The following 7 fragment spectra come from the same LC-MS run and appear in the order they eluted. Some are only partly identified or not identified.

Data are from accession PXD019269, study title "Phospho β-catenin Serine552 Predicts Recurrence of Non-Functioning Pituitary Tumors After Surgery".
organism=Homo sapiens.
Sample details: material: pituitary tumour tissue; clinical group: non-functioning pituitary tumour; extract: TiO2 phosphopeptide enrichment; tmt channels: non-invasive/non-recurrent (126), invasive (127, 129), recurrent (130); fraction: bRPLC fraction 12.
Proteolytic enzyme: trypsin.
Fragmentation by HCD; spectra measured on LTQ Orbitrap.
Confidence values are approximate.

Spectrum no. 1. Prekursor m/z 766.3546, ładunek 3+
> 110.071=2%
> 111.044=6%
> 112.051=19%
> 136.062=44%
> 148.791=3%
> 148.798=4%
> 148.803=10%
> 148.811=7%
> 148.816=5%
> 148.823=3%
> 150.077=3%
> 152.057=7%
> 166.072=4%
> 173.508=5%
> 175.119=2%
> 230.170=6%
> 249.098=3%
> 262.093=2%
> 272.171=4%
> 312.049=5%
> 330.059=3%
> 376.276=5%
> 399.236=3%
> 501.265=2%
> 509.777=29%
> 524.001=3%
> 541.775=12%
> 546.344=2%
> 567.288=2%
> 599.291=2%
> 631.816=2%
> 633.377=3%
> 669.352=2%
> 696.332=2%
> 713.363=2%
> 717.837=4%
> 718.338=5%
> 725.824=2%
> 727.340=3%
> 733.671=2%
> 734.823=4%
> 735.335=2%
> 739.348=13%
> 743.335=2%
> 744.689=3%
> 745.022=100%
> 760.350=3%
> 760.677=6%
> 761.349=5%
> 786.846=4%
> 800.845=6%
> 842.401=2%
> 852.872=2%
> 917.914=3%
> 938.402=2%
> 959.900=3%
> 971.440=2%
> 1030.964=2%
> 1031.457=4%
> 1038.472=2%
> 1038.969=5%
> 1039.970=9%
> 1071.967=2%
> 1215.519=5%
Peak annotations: 230.170: whole tag, 376.276: y1, 399.236: b3, 509.777: y7-64^2, 541.775: y7^2, 546.344: y3-64, 567.288: b5-17, 599.291: y8^2, 633.377: y4-64, 696.332: b6-17, 713.363: b6, 734.823: b12-17^2, 743.335: b12^2, 745.022: precursor-64^3, 760.350: precursor-18^3, 760.677: precursor-17^3, 800.845: b13^2, 842.401: b7, 971.440: b8, 1215.519: b10
Suggested sequence: RLEGQEEEEDNRDSSM(+15.99)K(+229.16)
Conf.: fairly confident
Other contenders: none found
Formula: C87[13C]4H150N27[15N]O39S
Monoisotopic mass: 2296.0440 Da
Cleavages seen: 9 of 16

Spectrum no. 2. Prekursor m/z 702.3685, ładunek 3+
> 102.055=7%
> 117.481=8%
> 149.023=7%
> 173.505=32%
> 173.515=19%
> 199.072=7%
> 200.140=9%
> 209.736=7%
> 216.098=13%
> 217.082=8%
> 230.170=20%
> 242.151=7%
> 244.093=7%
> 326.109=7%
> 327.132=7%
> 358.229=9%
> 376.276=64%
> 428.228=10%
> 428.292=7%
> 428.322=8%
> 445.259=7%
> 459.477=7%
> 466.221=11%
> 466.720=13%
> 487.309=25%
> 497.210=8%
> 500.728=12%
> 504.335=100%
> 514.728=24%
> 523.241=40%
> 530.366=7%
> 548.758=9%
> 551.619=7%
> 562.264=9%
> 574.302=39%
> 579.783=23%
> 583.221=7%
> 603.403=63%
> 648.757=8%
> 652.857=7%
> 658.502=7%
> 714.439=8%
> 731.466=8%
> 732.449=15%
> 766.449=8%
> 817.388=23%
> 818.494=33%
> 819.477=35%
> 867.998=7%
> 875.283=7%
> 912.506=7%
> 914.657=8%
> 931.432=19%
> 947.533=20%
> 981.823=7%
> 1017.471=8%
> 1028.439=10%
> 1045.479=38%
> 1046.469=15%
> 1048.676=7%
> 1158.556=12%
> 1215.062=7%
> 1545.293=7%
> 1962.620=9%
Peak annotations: 102.055: Imm-E, 199.072: int(SE-18), 216.098: int(QS), 217.082: int(SE), 230.170: whole tag, 242.151: int(LQ), 244.093: int(EN), 358.229: b1, 376.276: y1, 445.259: b2, 487.309: y2-17, 504.335: y2, 574.302: b3, 603.403: y3, 714.439: y4-18, 732.449: y4, 817.388: b5, 819.477: y5, 931.432: b6, 947.533: y6, 1028.439: b7-17, 1045.479: b7, 1158.556: b8
Suggested sequence: (+229.16)-QSEENNNLQSQ(+0.98)VQK(+229.16)
Conf.: leaning
Other contenders: (+229.16)-QSEENNNLQ(+0.98)SQVQK(+229.16), doubtful
Same sequence; the site is what is uncertain.

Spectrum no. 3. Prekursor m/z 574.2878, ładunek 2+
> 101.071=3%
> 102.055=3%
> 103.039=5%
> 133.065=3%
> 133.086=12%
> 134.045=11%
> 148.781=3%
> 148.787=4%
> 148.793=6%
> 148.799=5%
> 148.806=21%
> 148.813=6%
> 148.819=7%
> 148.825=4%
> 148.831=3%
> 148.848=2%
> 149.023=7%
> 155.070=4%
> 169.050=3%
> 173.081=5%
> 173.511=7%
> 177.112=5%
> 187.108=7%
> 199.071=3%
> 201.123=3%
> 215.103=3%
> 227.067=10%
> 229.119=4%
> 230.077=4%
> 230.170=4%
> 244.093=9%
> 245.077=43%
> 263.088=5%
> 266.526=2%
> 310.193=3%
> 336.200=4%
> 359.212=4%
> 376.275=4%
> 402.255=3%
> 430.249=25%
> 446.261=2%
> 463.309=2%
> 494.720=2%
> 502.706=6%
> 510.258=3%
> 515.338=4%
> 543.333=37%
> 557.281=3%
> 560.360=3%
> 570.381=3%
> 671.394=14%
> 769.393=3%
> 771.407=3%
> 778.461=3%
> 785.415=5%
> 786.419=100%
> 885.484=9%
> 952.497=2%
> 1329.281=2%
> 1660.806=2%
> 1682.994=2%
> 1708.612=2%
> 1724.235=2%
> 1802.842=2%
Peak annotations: 101.071: Imm-Q, 102.055: Imm-E, 134.045: y1, 187.108: int(DV-28), 201.123: int(VE-28), 215.103: int(DV), 229.119: int(VE), 230.170: whole tag, 244.093: int(QD), 245.077: y2-18, 263.088: y2, 359.212: b1, 402.255: a2, 430.249: b2, 515.338: a3, 543.333: b3, 671.394: b4, 769.393: b5-17, 786.419: b5, 885.484: b6
Suggested sequence: (+229.16)-EALQDVED
Conf.: confident
Other contenders: none found
Formula: C45[13C]4H79N10[15N]O20
Monoisotopic mass: 1146.5607 Da
Cleavages seen: 7 of 7

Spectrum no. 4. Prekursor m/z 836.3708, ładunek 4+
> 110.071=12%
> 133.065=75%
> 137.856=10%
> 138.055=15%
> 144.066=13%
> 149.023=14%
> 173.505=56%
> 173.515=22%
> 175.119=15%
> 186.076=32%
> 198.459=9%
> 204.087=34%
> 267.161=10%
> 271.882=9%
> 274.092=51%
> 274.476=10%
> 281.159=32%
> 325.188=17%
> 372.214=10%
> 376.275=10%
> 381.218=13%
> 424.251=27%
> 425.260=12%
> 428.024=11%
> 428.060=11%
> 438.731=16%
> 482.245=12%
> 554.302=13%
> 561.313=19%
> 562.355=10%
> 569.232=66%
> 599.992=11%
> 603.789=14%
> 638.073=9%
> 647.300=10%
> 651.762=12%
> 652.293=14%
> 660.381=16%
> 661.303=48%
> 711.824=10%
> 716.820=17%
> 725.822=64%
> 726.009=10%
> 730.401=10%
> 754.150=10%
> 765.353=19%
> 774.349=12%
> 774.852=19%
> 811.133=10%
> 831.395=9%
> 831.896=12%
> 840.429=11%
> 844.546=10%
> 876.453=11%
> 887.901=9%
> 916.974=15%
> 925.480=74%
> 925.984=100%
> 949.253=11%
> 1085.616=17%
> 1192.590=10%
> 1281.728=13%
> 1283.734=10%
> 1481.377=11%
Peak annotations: 110.071: Imm-H, 175.119: y1, 281.159: b3^2, 325.188: int(PLN), 372.214: b5-18^2, 381.218: b5^2, 424.251: b2, 425.260: y3, 438.731: b6^2, 482.245: b7^2, 554.302: y4, 561.313: b3, 603.789: b9^2, 652.293: b10-18^2, 660.381: b4, 661.303: b10^2, 716.820: b11-18^2, 725.822: b11^2, 765.353: b12-18^2, 774.349: b12^2, 774.852: b12^2 isotope, 876.453: b6, 887.901: b14^2
Suggested sequence: (+229.16)-GHHVTDSENDEPLNLNAS(+79.97)DSESEELHR selected as M+2
Conf.: tentative
Other contenders: (+229.16)-GHHVTDSENDEPLNLNASDS(+79.97)ESEELHR selected as M+2, doubtful; (+229.16)-GHHVTDSENDEPLNLNASDSES(+79.97)EELHR selected as M+2, doubtful
Same sequence; the site is what is uncertain.

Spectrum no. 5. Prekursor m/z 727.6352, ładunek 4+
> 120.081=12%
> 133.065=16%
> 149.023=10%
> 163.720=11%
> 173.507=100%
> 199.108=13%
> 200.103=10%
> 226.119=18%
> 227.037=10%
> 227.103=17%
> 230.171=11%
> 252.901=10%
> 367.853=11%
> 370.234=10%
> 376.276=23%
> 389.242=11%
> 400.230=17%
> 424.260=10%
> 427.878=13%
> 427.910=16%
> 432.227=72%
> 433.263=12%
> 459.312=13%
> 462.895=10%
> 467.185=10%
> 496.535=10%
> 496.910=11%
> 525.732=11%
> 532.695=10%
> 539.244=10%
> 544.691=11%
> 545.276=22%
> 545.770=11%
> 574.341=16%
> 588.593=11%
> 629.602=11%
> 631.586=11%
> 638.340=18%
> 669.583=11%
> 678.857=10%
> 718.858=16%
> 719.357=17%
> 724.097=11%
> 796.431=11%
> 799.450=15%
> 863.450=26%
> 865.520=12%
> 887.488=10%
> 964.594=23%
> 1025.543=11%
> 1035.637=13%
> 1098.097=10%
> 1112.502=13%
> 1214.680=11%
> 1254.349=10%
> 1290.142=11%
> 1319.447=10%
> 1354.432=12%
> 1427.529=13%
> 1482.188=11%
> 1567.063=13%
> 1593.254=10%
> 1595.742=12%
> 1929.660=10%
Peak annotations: 230.171: whole tag, 376.276: y1, 400.230: y5-64^2, 424.260: b8-18^2, 432.227: y5^2, 433.263: b8^2, 459.312: y2-64, 545.276: y7^2, 574.341: y3-64, 638.340: y3, 799.450: y5-64, 863.450: y5, 865.520: b8, 964.594: b9, 1025.543: y7-64, 1035.637: b10
Suggested sequence: VLRPQVTAVAQQNQGEVPEPQDM(+15.99)K(+229.16)
Conf.: fairly confident
Other contenders: none found
Formula: C121[13C]4H208N35[15N]O41S
Monoisotopic mass: 2906.5123 Da
Cleavages seen: 7 of 23

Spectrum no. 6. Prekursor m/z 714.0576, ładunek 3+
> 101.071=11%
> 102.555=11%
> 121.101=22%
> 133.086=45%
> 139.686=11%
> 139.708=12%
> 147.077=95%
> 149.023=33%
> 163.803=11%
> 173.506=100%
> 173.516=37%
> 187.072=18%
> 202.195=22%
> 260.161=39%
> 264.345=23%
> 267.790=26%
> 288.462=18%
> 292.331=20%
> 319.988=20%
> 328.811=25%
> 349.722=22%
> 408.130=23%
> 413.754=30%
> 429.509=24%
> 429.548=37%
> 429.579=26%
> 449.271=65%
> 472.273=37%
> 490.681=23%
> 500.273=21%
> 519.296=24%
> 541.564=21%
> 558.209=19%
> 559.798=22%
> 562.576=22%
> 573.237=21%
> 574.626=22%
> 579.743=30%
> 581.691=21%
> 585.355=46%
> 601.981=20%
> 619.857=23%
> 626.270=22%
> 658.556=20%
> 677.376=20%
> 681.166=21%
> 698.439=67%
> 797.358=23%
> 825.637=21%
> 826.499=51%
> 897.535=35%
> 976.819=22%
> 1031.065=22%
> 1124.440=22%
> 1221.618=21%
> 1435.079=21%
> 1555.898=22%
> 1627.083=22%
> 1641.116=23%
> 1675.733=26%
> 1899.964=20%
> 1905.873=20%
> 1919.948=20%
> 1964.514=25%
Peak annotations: 101.071: Imm-Q, 147.077: y1, 260.161: y2, 472.273: b2, 585.355: b3, 698.439: b4, 826.499: b5, 897.535: b6
Suggested sequence: (+229.16)-QNLLQAAGNVGQASGELLQ
Conf.: fairly confident
Other contenders: none found
Formula: C88[13C]4H155N26[15N]O31
Monoisotopic mass: 2139.1487 Da
Cleavages seen: 7 of 18

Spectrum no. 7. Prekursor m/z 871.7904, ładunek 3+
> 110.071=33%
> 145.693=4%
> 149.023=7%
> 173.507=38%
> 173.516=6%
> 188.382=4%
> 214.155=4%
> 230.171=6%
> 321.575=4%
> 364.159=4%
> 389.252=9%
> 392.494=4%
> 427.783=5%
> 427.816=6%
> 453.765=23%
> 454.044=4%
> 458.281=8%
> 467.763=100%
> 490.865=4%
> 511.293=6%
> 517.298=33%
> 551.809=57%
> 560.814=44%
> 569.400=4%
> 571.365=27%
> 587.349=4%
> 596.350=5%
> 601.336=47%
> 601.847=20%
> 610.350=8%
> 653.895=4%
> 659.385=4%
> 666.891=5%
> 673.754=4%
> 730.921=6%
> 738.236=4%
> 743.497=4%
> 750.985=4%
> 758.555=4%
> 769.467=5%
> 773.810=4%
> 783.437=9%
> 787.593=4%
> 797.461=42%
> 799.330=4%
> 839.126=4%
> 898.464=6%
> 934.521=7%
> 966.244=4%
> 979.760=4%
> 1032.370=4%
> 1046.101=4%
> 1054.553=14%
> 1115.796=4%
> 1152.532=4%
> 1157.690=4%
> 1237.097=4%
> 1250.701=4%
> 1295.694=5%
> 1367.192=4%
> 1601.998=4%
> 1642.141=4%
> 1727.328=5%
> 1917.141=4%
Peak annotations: 110.071: Imm-H, 230.171: whole tag, 364.159: int(PEH), 389.252: y3, 458.281: b2, 467.763: b6^2, 517.298: b7^2, 551.809: b8-18^2, 560.814: b8^2, 571.365: b3, 601.336: y5, 610.350: b9^2, 666.891: b10^2, 730.921: b11^2, 769.467: a5, 783.437: y7-98, 797.461: b5, 898.464: y8-98, 934.521: b6, 1054.553: y10-98, 1152.532: y10, 1295.694: y12-98
Suggested sequence: (+229.16)-EVLPEHVSVLQGVDLS(+79.97)PDITR selected as M+1
Conf.: confident
Other contenders: none found
Formula: C109[13C]4H188N28[15N]O39P
Monoisotopic mass: 2611.3461 Da
Cleavages seen: 11 of 20